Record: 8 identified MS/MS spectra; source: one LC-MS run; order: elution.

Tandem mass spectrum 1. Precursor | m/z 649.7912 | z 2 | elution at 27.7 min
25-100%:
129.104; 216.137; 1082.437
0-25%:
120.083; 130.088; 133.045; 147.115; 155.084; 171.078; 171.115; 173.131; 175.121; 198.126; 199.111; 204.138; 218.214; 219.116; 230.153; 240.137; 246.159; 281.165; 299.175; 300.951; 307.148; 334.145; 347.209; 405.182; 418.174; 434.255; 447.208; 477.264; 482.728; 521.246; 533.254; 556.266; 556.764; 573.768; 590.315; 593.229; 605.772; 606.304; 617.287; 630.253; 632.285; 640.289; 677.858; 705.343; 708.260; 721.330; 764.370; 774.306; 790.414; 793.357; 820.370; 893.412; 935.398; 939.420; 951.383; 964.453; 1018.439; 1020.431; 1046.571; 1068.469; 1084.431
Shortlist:
  SKM[Oxidation]DDN[Deamidated]GWTAR as its M+1 isotope (fairly high)
Mods: oxidation on M3 and deamidation on N6
Precursor neutral mass: 1297.568 Da (M+1 peak)
Ions assigned: y1 at 175.121, b2-H2O at 198.126, b2-NH3 at 199.111, b2 at 216.137, y2 at 246.159, b3-CH4SO at 299.175, y3 at 347.209, y10-CH4SO++ at 573.768, y5 at 590.315, b5 at 593.229, y10++ at 605.772, precursor-CH4SO++ at 617.287, y6 at 705.343, b6 at 708.260, y7 at 820.370, y8 at 935.398, y9-CH4SO at 1018.439, y9 at 1082.437

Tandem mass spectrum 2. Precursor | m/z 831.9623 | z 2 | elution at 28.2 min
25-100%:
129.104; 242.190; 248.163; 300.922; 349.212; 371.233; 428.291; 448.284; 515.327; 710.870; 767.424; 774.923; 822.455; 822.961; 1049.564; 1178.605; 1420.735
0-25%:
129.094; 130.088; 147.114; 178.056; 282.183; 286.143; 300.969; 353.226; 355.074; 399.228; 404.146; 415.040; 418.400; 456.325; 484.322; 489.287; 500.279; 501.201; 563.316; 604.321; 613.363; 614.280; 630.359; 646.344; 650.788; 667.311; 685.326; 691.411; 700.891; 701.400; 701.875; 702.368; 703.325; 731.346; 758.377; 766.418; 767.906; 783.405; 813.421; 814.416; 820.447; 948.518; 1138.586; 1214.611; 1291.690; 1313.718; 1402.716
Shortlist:
  IKEIETQEKDVTTK as its M+1 isotope (high)
Mods: none
From protein: NlpC/P60 family protein (RAK27_03750, A0AAW9JR37)
Precursor neutral mass: 1661.910 Da (M+1 peak)
Ions assigned: y1-H2O at 129.104, y1-NH3 at 130.088, y1 at 147.114, b2 at 242.190, y2 at 248.163, y3 at 349.212, b3-H2O at 353.226, b3 at 371.233, y4 at 448.284, a4 at 456.325, b4 at 484.322, internal-KEIE at 500.279, y5 at 563.316, b5 at 613.363, y11++ at 646.344, y6 at 691.411, y12-H2O++ at 701.875, y12-NH3++ at 702.368, y12++ at 710.870, y13-NH3++ at 766.418, y13++ at 774.923, y7 at 820.447, precursor-H2O++ at 822.455, precursor-NH3++ at 822.961, y8 at 948.518, y9 at 1049.564, y10 at 1178.605, y11 at 1291.690, b11 at 1313.718, y12-H2O at 1402.716, y12 at 1420.735

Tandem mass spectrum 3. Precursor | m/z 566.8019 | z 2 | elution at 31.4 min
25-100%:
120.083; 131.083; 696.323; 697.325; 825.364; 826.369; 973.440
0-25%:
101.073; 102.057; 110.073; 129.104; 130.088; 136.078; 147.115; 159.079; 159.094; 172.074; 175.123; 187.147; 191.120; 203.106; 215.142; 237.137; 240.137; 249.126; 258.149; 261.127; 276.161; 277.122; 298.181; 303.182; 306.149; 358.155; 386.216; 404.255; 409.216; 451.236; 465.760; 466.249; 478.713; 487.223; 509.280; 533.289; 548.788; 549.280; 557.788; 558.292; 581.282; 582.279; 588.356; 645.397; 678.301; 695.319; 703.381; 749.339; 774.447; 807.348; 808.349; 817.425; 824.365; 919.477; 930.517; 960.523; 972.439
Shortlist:
  NGWEQIKEK as its M+1 isotope (fairly high)
Mods: none
From protein: Transporter substrate-binding domain-containing protein (RAK27_02715, A0AAW9K2A5)
Precursor neutral mass: 1131.589 Da (M+1 peak)
Ions assigned: immonium Q at 101.073, immonium E at 102.057, y1-H2O at 129.104, y1-NH3 at 130.088, y1 at 147.115, immonium W at 159.094, b2 at 172.074, y2-H2O at 258.149, y2 at 276.161, b3 at 358.155, y3 at 404.255, y8++ at 509.280, precursor-NH3++ at 557.788, precursor-NH3++ isotope at 558.292, y5 at 645.397, y6 at 774.447, y7 at 960.523

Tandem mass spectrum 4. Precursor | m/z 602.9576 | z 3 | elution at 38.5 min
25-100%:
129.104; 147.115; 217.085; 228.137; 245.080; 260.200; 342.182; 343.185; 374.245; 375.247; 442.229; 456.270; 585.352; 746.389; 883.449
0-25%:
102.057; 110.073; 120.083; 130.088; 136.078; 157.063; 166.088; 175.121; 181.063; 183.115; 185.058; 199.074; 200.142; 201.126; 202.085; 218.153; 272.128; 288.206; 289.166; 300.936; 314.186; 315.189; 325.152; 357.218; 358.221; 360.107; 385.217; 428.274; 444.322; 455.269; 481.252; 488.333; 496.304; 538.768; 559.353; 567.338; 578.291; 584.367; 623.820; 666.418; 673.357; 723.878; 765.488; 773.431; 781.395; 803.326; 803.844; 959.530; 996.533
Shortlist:
  DEDTVSYIHGATVENR as its M+1 isotope (high)
Mods: none
From protein: EbsA family protein (RAK27_17725, A0AAW9KED2)
Precursor neutral mass: 1805.851 Da (M+1 peak)
Ions assigned: immonium E at 102.057, immonium H at 110.073, immonium Y at 136.078, y1 at 175.121, a2 at 217.085, b2 at 245.080, y2 at 289.166, b3 at 360.107, y8++ at 442.229, y11++ at 623.820, y12++ at 673.357, y13++ at 723.878, y7 at 746.389, y14++ at 781.395, y8 at 883.449, y9 at 996.533

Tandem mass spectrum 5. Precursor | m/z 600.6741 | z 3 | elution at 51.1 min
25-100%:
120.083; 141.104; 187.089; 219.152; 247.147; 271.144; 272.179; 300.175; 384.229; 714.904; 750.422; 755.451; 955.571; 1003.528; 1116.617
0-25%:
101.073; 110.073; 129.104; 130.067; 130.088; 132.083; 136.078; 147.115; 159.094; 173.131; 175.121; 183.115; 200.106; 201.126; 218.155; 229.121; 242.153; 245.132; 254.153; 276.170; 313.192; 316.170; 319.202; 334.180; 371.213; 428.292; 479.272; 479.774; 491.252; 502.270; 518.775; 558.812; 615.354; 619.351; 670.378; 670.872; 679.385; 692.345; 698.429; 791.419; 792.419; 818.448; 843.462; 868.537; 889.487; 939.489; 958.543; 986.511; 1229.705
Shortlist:
  LWAAQLINAAQKGDTAK as its M+1 isotope (high)
Mods: none
From protein: Extracellular electron transfer flavoprotein PplA (pplA, A0AAW9K6Z1)
Precursor neutral mass: 1799.000 Da (M+1 peak)
Ions assigned: immonium Q at 101.073, y1-H2O at 129.104, y1-NH3 at 130.088, y1 at 147.115, immonium W at 159.094, internal-AQ at 200.106, y2-NH3 at 201.126, y2 at 218.155, internal-QL at 242.153, internal-AAQ at 271.144, a2 at 272.179, b2 at 300.175, internal-AQL at 313.192, y3 at 319.202, b3 at 371.213, internal-AAQL at 384.229, y5 at 491.252, y10++ at 502.270, y11++ at 558.812, y12++ at 615.354, y6 at 619.351, y13-H2O++ at 670.378, y13-NH3++ at 670.872, y13++ at 679.385, y14++ at 714.904, y15++ at 750.422, y8 at 818.448, y16++ at 843.462, y9 at 889.487, y10-NH3 at 986.511, y10 at 1003.528, y11 at 1116.617, y12 at 1229.705

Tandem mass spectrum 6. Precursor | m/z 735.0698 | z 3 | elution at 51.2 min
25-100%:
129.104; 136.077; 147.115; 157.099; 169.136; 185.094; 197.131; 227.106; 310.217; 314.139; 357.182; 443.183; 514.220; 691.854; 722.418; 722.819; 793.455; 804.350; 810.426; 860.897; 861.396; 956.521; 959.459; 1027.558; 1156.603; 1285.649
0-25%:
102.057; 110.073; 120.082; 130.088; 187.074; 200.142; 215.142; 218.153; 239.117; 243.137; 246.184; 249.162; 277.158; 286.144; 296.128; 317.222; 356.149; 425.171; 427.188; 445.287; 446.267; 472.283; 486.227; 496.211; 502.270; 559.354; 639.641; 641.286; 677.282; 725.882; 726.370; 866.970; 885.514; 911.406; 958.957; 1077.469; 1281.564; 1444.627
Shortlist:
  LENLLGEGTYQVGDKLPVEK as its M+1 isotope (fairly high)
Mods: none
From protein: FCD domain-containing protein (RAK27_13080, A0AAW9K8M6)
Precursor neutral mass: 2202.188 Da (M+1 peak)
Ions assigned: immonium E at 102.057, y1-H2O at 129.104, y1-NH3 at 130.088, immonium Y at 136.077, y1 at 147.115, a2 at 215.142, b2 at 243.137, b3 at 357.182, y4 at 472.283, y15++ at 810.426, y16++ at 866.970, y8 at 885.514

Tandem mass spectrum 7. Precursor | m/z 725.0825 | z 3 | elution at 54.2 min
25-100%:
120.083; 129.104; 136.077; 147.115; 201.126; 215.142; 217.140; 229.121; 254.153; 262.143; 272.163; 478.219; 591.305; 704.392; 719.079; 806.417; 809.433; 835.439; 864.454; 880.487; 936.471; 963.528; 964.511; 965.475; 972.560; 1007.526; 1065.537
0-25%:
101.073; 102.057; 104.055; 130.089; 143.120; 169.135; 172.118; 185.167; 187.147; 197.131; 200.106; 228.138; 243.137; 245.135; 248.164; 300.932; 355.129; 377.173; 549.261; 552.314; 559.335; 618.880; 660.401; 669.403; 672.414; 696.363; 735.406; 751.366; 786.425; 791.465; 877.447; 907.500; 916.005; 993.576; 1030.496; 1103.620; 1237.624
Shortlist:
  DIIKRPVITEATMLITDDK as its M+1 isotope (high)
Mods: none
From protein: Large ribosomal subunit protein uL23 (rplW, A0AAW9JV42)
Precursor neutral mass: 2172.226 Da (M+1 peak)
Ions assigned: immonium E at 102.057, immonium M at 104.055, y1-H2O at 129.104, y1-NH3 at 130.089, y1 at 147.115, a2 at 201.126, b2 at 229.121, y2 at 262.143, y3 at 377.173, y4 at 478.219, y5 at 591.305, b11++ at 618.880, b12-H2O++ at 660.401, b12++ at 669.403, y6 at 704.392, precursor-NH3+++ at 719.079, b14++ at 791.465, y7 at 835.439, y16-NH3++ at 907.500, y16++ at 916.005, y8 at 936.471, y17++ at 972.560, y9 at 1007.526, y11 at 1237.624

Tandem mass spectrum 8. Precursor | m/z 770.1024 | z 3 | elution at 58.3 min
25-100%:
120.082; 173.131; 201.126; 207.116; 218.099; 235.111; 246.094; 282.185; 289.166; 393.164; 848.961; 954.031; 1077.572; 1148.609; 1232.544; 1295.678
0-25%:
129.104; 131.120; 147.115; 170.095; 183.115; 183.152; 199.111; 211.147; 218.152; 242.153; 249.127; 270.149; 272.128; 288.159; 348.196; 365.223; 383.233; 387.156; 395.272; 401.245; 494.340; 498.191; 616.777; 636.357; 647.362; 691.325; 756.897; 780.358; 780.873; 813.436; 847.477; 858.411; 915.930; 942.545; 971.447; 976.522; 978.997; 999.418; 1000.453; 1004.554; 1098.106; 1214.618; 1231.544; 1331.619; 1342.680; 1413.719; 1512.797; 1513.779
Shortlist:
  ISVTPIAIVAGASADKDYVAFAK as its M+1 isotope (high)
Mods: none
From protein: UPF0210 protein RAK27_07590 (RAK27_07590, A0AAW9K5K6)
Precursor neutral mass: 2307.285 Da (M+1 peak)
Ions assigned: immonium F at 120.082, y1-H2O at 129.104, y1 at 147.115, a2 at 173.131, y3++ at 183.115, b2 at 201.126, y2 at 218.152, internal-SVT-H2O at 270.149, b3-H2O at 282.185, internal-SVT at 288.159, y3-NH3 at 348.196, y3 at 365.223, b4-H2O at 383.233, internal-PIAI at 395.272, b4 at 401.245, internal-PIAIV at 494.340, y15++ at 756.897, y16++ at 813.436, y17++ at 848.961, y19++ at 954.031, y20++ at 1004.554, y11 at 1214.618, y13 at 1342.680, y14 at 1413.719, y15 at 1512.797

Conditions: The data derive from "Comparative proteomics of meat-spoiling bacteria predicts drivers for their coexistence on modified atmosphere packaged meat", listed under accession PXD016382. Protein digestion was performed with trypsin. The mass spectrometer used was Q Exactive HF-X, with HCD as the fragmentation method.